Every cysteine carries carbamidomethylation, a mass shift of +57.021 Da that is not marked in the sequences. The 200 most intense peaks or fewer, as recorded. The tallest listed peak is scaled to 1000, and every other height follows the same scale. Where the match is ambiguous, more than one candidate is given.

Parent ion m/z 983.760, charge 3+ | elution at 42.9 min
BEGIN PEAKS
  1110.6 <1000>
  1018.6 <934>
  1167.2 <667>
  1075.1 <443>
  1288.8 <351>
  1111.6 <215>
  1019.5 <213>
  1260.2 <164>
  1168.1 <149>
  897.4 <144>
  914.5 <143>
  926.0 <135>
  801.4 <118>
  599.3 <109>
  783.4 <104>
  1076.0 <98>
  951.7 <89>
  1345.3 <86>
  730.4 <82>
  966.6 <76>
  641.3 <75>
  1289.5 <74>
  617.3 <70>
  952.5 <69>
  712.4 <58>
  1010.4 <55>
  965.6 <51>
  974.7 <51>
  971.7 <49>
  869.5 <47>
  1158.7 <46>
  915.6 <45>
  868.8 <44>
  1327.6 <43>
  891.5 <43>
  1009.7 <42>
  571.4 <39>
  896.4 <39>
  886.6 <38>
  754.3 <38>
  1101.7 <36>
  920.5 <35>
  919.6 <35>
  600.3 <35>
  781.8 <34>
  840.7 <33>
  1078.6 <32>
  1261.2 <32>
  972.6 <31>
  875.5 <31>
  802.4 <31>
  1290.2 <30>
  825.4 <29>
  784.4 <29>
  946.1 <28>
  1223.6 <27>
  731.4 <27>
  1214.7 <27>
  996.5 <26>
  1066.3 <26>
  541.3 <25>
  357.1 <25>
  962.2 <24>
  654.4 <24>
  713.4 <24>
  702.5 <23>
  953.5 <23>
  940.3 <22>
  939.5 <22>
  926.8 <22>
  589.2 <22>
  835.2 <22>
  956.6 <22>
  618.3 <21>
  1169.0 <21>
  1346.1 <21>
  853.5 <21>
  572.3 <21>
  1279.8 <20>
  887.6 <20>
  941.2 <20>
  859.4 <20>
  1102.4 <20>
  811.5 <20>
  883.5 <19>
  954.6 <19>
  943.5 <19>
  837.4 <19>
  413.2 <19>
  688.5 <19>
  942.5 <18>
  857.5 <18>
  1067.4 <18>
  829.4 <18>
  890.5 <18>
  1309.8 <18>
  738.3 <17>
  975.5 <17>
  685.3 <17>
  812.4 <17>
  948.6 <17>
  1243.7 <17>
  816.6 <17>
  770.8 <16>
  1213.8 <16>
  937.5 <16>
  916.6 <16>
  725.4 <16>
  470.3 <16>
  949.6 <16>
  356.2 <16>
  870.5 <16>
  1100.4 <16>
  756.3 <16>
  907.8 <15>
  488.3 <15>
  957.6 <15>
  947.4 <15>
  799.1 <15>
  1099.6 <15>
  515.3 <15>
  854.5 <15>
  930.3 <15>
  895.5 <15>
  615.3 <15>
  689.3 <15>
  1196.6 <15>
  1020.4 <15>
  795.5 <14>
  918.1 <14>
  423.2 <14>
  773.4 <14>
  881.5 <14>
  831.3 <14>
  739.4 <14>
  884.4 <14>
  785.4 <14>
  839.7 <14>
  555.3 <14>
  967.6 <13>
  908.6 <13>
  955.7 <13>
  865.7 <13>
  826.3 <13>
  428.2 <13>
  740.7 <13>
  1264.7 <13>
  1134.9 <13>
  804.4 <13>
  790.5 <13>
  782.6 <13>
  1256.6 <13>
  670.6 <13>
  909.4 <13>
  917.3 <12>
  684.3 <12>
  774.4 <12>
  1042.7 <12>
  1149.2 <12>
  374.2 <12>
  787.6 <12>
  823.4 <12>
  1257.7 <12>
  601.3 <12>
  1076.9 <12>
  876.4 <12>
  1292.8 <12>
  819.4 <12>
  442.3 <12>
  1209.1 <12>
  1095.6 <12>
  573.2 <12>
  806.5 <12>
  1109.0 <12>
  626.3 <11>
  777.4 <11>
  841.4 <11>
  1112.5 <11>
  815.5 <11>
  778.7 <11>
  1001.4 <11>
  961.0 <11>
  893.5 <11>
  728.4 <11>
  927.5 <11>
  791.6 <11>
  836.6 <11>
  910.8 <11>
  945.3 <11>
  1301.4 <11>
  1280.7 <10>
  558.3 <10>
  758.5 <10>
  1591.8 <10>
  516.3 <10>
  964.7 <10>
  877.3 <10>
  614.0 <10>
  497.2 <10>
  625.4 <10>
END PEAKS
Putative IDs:
1. EMIGWIALGQNSSGEEEQDHWEEM(ox)K (prob. 98%)
Chemical formula: C125H185N33O46S2
Bond coverage: 11 of 24
Order not shown by the fragments: E1-M2, G9-Q10, N11-S12, G14-D19, H20-K25
Peak labels:
599.3	b5-H2O
600.3	b5-H2O iso1
617.3	b5
618.3	b5 iso1
712.4	b6-H2O
713.4	b6-H2O iso1
730.4	b6
731.4	b6 iso1
781.8	y12^2+
783.4	b7-H2O
784.4	b7-H2O iso1
801.4	b7
802.4	b7 iso1
825.4	y13^2+
875.5	y6
876.4	y6 iso1
897.4	y23^3+
914.5	b8
915.6	b8 iso1
926.0	y15^2+
1018.6	y17^2+
1075.1	y18^2+
1110.6	y19^2+
1167.2	y20^2+
1260.2	y21^2+
1288.8	y22^2+
1345.3	y23^2+

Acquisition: The sample: run type: standard; material: synthetic tryptic peptide pool. Peptides were fragmented with CID and the spectra were recorded on Orbitrap Fusion ETD. MS2 resolution: low (0.5 m/z tolerance). Material: synthetic peptides.